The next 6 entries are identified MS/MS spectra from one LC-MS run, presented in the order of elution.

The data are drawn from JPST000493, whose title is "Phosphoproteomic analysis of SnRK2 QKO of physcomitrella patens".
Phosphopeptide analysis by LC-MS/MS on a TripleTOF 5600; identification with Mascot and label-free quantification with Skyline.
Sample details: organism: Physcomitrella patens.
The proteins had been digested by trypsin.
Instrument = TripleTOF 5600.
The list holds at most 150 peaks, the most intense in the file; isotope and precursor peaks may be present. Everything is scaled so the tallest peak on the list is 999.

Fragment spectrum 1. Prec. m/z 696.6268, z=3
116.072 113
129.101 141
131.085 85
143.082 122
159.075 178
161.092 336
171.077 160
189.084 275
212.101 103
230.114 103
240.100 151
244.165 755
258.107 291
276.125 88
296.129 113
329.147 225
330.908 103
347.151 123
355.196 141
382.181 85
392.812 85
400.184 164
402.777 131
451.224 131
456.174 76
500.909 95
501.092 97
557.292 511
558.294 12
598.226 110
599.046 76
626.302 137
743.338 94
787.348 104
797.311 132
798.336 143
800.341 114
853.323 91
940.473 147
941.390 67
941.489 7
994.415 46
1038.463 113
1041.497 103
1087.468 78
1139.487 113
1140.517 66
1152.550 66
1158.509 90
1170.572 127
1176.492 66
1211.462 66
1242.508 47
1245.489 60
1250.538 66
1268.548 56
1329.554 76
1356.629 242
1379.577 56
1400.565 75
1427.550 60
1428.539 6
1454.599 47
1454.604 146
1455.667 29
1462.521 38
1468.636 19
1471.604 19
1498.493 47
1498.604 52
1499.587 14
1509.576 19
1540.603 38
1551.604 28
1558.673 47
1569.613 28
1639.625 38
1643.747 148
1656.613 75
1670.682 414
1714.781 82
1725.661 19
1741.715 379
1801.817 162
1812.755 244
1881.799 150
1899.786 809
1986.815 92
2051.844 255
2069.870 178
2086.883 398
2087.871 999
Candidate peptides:
1. TSSAASEGEETGKES[Phospho]PSEPK: very strong, 99%
Annotated peaks: 2087.871 precursor, 1899.786 y18, 244.165 y2, 557.292 y5, 1670.682 y15, 1741.715 y16, 161.092 a2, 258.107 b3-H2O, 189.084 b2, 1812.755 y17, 1356.629 y13-H3PO4, 329.147 b4-H2O, 159.075 SA internal, 400.184 b5-H2O, 1801.817 y18-H3PO4, 171.077 b2-H2O, 1643.747 y16-H3PO4, 940.473 y9-H3PO4, 1454.604 y13, 355.196 y3-H2O, 129.101 y1-H2O, 1170.572 y11-H3PO4, 347.151 b4, 143.082 AA internal, 1139.487 y10, 1038.463 y9, 212.101 SAA-H2O internal, 230.114 SAA internal, 743.338 y14-H3PO4 2+, 1986.815 y19, 853.323 y7, 1714.781 y17-H3PO4, 941.390 y18-H2O 2+, 1250.538 y11-H2O, 1268.548 y11, 1379.577 y12-H2O, 558.294 y5 isotope

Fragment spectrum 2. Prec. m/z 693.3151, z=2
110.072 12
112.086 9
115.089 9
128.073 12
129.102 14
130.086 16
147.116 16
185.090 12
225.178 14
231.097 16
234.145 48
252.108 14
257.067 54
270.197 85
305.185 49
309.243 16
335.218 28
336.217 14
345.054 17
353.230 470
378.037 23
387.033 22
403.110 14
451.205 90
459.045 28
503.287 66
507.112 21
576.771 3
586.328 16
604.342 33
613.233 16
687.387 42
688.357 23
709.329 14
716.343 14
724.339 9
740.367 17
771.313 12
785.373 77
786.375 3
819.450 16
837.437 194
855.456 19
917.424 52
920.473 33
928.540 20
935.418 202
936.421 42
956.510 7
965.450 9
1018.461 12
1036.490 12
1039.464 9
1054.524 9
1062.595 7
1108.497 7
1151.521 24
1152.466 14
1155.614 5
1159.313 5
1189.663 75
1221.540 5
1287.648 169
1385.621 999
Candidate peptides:
1. RLT[Phospho]PPAS[Phospho]PTASK: very strong, 99%
Annotated peaks: 1385.621 precursor, 353.230 b3-H3PO4, 935.418 y9, 837.437 y9-H3PO4, 451.205 b3, 270.197 b2, 785.373 b7-H3PO4, 503.287 y5, 917.424 y9-H2O, 305.185 y3, 234.145 y2, 936.421 y9 isotope, 688.357 a6, 130.086 y1-NH3, 716.343 b6, 129.102 y1-H2O, 1152.466 b10, 1018.461 y10-H3PO4, 112.086 immonium R-NH3, 1054.524 b10-H3PO4, 786.375 b7-H3PO4 isotope

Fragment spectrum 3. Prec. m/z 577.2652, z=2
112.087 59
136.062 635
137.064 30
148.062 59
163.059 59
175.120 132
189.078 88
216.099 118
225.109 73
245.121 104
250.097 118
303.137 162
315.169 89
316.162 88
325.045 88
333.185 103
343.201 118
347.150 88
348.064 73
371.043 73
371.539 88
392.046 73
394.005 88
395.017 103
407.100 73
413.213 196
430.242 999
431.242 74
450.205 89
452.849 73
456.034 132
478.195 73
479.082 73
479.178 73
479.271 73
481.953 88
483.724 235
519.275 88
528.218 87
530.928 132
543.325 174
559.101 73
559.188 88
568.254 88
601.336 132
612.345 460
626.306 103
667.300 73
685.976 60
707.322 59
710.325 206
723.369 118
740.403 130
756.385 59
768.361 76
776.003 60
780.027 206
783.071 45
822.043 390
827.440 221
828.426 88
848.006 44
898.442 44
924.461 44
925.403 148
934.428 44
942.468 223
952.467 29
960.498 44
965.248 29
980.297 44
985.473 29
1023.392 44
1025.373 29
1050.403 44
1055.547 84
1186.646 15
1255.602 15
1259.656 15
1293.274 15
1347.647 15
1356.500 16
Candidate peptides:
1. LDSQS[Phospho]LPASR: very strong, 99%
Annotated peaks: 430.242 y4, 612.345 y6-H3PO4, 942.468 y9-H3PO4, 827.440 y8-H3PO4, 710.325 y6, 413.213 y4-NH3, 543.325 y5, 175.120 y1, 740.403 y7-H3PO4, 723.369 b7-H3PO4, 245.121 y2-NH3, 333.185 y3, 316.162 y3-NH3, 347.150 y6-NH3 2+, 568.254 precursor-H2O 2+, 431.242 y4 isotope, 112.087 immonium R-NH3

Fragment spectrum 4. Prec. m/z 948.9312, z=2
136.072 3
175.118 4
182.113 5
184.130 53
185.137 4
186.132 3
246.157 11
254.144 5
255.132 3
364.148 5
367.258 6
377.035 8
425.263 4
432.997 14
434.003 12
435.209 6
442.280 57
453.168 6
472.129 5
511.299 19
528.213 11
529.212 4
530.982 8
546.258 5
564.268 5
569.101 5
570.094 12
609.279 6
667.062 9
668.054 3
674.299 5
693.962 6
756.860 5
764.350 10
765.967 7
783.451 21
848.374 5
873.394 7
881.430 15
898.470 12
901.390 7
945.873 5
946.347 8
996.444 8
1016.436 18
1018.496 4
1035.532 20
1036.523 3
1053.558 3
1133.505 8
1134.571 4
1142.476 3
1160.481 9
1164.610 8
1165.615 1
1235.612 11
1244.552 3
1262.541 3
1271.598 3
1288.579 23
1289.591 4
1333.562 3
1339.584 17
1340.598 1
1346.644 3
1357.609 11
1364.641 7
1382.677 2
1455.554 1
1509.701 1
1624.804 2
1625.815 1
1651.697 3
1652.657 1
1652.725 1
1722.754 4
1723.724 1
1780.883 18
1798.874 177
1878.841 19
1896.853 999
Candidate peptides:
1. ASLYEAEHDGSKS[Phospho]PVAR: strong, 90%
Annotated peaks: 1896.853 precursor, 442.280 y4, 1288.579 b12, 783.451 y8-H3PO4, 1035.532 y10-H3PO4, 511.299 y5-H3PO4, 1016.436 b9, 881.430 y8, 1235.612 y12-H3PO4, 246.157 y2, 1357.609 b13-H3PO4, 764.350 b7, 1160.481 b11, 609.279 y5, 546.258 b5-H2O, 564.268 b5, 1289.591 b12 isotope, 175.118 y1, 1722.754 b16, 1142.476 b11-H2O, 1651.697 b15, 1244.552 y11-H2O

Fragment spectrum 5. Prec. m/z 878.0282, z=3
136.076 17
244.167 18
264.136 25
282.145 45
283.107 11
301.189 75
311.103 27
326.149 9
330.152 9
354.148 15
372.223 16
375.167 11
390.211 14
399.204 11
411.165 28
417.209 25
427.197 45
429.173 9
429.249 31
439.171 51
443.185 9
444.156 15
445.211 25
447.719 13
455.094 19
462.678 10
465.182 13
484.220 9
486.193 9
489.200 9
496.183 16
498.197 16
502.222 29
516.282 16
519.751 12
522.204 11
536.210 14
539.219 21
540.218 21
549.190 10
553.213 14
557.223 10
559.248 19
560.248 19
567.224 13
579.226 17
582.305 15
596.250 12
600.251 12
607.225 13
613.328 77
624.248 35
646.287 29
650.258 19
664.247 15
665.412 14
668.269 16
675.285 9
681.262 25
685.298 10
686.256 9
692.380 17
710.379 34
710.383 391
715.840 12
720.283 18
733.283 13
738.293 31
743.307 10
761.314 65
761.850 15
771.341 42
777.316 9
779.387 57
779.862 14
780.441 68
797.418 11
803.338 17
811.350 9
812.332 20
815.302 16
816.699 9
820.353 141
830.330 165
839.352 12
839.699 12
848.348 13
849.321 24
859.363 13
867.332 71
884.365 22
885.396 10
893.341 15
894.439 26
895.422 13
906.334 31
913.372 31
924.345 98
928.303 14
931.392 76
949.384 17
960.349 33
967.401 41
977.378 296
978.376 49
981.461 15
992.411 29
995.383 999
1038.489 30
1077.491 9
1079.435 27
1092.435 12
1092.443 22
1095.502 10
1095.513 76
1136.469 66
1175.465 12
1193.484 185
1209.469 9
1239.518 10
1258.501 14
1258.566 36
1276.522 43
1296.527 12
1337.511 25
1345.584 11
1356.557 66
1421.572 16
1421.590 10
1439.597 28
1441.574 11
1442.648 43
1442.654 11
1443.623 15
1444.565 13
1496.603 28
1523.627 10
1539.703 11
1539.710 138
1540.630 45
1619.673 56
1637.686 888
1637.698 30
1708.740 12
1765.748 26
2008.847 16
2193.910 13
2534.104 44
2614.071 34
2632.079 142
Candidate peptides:
1. M[Oxidation]YQGGAGGEGAPPSYGGSDS[Phospho]PPSGAGPK: very strong, 99%
Annotated peaks: 995.383 b11, 1637.686 y17, 710.383 y8, 977.378 b11-H2O, 1193.484 y13, 2632.079 precursor, 1539.710 y17-H3PO4, 924.345 b10, 613.328 y7, 1095.513 y13-H3PO4, 931.392 b11-CH4SO, 301.189 y3, 867.332 b9, 1356.557 y14, 1136.469 y12, 1619.673 y17-H2O, 439.171 b3, 978.376 b11-H2O isotope, 1540.630 y16, 282.145 PPS internal, 1276.522 b14, 1442.648 y16-H3PO4, 967.401 y21-H2O 2+, 1258.566 y14-H3PO4, 624.248 b6, 738.293 b8, 429.249 y5, 906.334 b10-H2O, 1038.489 y12-H3PO4, 992.411 y10, 1496.603 b16, 411.165 a3, 1439.597 b15, 311.103 b2, 1079.435 y11, 894.439 y10-H3PO4, 1765.748 y19, 445.211 PPSY internal, 681.262 b7, 264.136 PPS-H2O internal, 849.321 b9-H2O, 1092.443 b12, 540.218 y11 2+, 559.248 PPSYGG internal, 560.248 b6-CH4SO, 244.167 y2, 720.283 b8-H2O, 136.076 immonium Y, 692.380 y8-H2O, 803.338 b9-CH4SO, 1421.572 b15-H2O, 372.223 y4, 496.183 b4, 516.282 y6, 2008.847 y22, 981.461 y11-H3PO4, 664.247 b7-NH3, 1258.501 b14-H2O, 390.211 y9-H3PO4 2+, 553.213 b5, 447.719 y10-H3PO4 2+, 607.225 b6-NH3, 2193.910 y25, 859.363 y9-H2O, 1708.740 y18, 596.250 a6, 519.751 y12-H3PO4 2+, 1175.465 y13-H2O, 375.167 b3-CH4SO, 283.107 a2, 1345.584 y15-H3PO4, 1523.627 y16-NH3

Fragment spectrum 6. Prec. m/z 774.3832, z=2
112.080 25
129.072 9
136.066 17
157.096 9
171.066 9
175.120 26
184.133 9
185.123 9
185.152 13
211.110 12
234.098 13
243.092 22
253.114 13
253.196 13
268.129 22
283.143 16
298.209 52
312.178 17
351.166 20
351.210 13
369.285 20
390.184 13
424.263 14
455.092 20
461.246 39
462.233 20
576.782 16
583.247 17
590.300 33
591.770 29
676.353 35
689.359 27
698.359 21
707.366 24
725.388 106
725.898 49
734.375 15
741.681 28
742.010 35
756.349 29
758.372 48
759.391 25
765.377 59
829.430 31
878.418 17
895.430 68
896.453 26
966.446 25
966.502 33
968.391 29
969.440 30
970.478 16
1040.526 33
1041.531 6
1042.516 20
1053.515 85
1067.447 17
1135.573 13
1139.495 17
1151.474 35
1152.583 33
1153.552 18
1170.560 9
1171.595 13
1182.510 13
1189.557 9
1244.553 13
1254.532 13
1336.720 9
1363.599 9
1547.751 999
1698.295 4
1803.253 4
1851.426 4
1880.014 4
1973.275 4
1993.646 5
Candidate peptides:
1. IAIVSAHS[Phospho]VETGQR: very strong, 98%
Annotated peaks: 1547.751 precursor, 725.388 precursor-H3PO4 2+, 1053.515 y10-H3PO4, 895.430 y8-H3PO4, 765.377 precursor-H2O 2+, 298.209 b3, 758.372 y7-H3PO4, 461.246 y4, 1151.474 y10, 1152.583 y11-H3PO4, 590.300 y5, 689.359 y6, 175.120 y1, 576.782 y11-H3PO4 2+, 1170.560 b11-H2O, 1336.720 y13-H3PO4